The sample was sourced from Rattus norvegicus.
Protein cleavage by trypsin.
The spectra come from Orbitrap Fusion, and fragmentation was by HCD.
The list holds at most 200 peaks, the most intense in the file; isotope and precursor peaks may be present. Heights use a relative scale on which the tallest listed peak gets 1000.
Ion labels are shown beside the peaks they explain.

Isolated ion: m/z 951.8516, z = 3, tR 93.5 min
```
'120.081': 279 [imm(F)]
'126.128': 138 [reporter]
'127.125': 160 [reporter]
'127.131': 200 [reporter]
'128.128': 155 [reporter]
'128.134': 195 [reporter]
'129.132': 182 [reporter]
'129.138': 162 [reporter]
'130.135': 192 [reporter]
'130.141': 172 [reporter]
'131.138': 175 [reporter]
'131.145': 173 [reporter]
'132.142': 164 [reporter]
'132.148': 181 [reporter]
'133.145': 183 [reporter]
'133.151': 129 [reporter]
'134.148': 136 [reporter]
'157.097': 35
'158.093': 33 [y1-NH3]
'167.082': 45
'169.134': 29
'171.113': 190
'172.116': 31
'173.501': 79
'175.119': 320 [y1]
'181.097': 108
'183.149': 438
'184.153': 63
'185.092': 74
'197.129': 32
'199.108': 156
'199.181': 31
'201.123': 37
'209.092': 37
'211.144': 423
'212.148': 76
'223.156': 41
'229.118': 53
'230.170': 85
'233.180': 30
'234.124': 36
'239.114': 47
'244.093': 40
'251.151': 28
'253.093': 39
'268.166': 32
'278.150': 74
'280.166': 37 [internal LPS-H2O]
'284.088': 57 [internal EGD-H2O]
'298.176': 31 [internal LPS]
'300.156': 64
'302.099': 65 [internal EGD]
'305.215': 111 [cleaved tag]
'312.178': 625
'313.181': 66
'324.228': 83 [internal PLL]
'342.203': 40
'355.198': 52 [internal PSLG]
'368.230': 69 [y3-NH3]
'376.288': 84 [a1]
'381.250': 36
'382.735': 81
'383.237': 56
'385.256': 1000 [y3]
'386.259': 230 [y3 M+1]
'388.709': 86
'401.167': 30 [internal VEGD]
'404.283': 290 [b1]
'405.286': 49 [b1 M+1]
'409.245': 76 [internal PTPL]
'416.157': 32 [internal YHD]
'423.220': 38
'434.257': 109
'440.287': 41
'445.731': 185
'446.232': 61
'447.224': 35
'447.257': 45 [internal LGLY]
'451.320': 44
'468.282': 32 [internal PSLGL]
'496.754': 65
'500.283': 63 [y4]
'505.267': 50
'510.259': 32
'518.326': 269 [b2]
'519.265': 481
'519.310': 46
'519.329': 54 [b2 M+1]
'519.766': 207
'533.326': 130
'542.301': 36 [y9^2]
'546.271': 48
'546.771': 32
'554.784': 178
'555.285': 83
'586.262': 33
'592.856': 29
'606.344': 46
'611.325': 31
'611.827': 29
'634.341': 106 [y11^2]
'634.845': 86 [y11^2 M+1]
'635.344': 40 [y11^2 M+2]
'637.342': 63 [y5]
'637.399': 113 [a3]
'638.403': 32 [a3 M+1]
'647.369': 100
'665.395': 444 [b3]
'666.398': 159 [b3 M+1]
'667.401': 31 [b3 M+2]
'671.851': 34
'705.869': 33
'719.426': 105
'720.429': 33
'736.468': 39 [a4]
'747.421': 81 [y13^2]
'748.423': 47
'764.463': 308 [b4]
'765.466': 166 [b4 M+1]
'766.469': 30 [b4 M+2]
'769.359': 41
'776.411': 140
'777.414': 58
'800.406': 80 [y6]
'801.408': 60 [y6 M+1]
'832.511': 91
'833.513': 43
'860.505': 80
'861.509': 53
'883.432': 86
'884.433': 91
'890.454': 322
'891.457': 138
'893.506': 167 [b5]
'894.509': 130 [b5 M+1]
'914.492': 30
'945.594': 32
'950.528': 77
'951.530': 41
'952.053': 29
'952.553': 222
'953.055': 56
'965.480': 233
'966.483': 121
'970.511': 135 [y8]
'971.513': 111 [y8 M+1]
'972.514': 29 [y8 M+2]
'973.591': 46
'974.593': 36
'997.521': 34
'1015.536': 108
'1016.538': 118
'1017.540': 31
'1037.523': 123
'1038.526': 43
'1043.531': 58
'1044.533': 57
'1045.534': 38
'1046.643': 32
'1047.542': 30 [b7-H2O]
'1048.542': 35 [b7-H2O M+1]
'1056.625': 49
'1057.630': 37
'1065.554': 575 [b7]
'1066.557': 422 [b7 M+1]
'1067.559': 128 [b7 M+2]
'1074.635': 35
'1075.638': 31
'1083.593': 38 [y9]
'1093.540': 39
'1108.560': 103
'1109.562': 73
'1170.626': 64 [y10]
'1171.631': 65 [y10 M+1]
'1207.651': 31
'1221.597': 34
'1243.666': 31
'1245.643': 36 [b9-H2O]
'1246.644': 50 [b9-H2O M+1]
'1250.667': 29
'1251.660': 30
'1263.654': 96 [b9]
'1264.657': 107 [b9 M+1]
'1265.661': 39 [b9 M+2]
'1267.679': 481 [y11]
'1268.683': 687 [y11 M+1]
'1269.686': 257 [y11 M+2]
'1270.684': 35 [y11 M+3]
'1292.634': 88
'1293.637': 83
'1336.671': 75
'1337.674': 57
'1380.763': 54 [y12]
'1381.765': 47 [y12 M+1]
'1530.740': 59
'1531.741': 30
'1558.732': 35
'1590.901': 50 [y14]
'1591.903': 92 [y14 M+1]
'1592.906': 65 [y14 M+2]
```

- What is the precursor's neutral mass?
  A neutral mass of 2852.533 Da follows from (m/z − 1.00728) × 3.

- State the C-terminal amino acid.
  R = arginine.

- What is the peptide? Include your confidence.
  [TMTpro]-VNFVEGDPTPLLPSLGLYHDPLR, 0.99
Probably co-isolated: [TMTpro]-EVNENFAIDLIAQQPVNEVDHR, 3+, precursor 952.16. Ions: 312.178 (y2), 533.326 (b2), 647.369 (b3), 769.359 (y6), 776.411 (b4), 890.454 (b5), 965.480 (y8), 1037.523 (b6), 1093.540 (y9), 1108.560 (b7), 1221.597 (y10), 1292.634 (y11), 1336.671 (b9)